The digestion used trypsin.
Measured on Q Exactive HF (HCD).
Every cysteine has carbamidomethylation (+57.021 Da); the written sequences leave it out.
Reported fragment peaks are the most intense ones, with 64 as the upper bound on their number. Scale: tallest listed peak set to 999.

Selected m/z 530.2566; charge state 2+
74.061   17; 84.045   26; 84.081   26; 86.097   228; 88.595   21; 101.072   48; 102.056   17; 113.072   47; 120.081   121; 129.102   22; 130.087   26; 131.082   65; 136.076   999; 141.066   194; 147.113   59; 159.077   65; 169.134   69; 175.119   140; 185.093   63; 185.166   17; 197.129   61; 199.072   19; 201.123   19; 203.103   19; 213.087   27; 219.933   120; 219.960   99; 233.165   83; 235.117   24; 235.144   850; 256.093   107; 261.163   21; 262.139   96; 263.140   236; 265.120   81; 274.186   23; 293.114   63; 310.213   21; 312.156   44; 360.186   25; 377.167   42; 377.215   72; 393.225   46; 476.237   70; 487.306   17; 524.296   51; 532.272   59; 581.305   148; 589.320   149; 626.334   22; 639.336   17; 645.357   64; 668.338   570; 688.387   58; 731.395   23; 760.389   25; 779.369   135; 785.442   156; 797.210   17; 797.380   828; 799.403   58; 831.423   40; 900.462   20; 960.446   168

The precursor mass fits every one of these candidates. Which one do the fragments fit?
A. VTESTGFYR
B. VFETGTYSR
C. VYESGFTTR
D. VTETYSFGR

Which one? C, VYESGFTTR.

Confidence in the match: probable, 90%
Peak labels:
T immonium	74.061
E-H2O immonium	84.045
E immonium	102.056
F immonium	120.081
Y immonium	136.076
y1	175.119
internal-TT-H2O	185.093
internal-TT	203.103
a2	235.144
b2	263.140
internal-YE-CO	265.120
internal-YE	293.114
y3-NH3	360.186
y3	377.215
y5	581.305
y6	668.338
y7-H2O	779.369
y7	797.380
y8	960.446